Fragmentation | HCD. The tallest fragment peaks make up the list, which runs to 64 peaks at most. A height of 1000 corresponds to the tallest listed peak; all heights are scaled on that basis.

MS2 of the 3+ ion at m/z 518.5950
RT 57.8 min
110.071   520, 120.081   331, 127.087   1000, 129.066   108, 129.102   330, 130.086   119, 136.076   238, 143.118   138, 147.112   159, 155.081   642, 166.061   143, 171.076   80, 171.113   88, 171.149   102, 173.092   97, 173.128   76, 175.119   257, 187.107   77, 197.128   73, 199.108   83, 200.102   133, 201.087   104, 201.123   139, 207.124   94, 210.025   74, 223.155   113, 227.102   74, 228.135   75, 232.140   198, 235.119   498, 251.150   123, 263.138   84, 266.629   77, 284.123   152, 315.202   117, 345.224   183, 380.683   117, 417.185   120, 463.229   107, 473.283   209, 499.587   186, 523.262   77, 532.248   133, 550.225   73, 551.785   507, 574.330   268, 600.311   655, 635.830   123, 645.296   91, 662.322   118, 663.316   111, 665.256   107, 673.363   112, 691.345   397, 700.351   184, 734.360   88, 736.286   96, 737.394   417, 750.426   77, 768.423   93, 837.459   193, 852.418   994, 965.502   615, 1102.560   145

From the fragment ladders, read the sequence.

From precursor m/z 518.5950 and charge 3+, the neutral mass comes to 1552.763 Da.

y-ion series, C-terminus onward, starting at 19.018 (water plus a proton):
y1 175.119: +156.101 = R
y2 232.140: +57.021 = G
y3 345.224: +113.084 = L/I
y4 473.283: +128.059 = Q
y5 574.330: +101.047 = T
y6 737.394: +163.064 = Y
y7 852.418: +115.024 = D
y8 965.502: +113.084 = L/I
y9 1102.560: +137.058 = H
Last y ion to whole peptide (MH+): 451.21 = a gap that this step does not resolve

From the N-terminus, the b series, with one proton (1.007) as its origin:
b2 155.081: +154.074 = a gap that could be G + P
b3 284.123: +129.042 = E

Given the precursor mass, the b ion at 284.123 and the y ion at 1102.560 break bonds that are 168.09 apart: a gap that could be A + P

Combined: [154.074 Da]E[168.09 Da]HLDYTQLGR. These steps give only the mass of each gap. Leu and Ile weigh the same, so both are written L.

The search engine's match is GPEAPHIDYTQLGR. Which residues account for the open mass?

The gap of 154.074 is GP, calculated 154.074.
The gap of 168.09 is AP, calculated 168.090.
The whole peptide comes to 1552.763 Da, against 1552.763 measured.

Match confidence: secure, 99%
Matched peaks:
y1+	175.119
y2+	232.140
y3+	345.224
y4+	473.283
y5+	574.330
y6+	737.394
y7+	852.418
y8+	965.502
y9+	1102.560
y9++	551.785
y10++	600.311
y11++	635.830
y12++	700.351
y13+++	499.587
b2+	155.081
b3+	284.123
y12-H2O++	691.345
b10-H2O++	532.248
a2+	127.087
LG-CO internal	143.118
LG internal	171.113
EA-CO internal	173.092
PE-CO internal	199.108
EA internal	201.087
PH-CO internal	207.124
HI-CO internal	223.155
PE internal	227.102
PH internal	235.119
HI internal	251.150
PHID internal	463.229
imm. H	110.071
imm. Y	136.076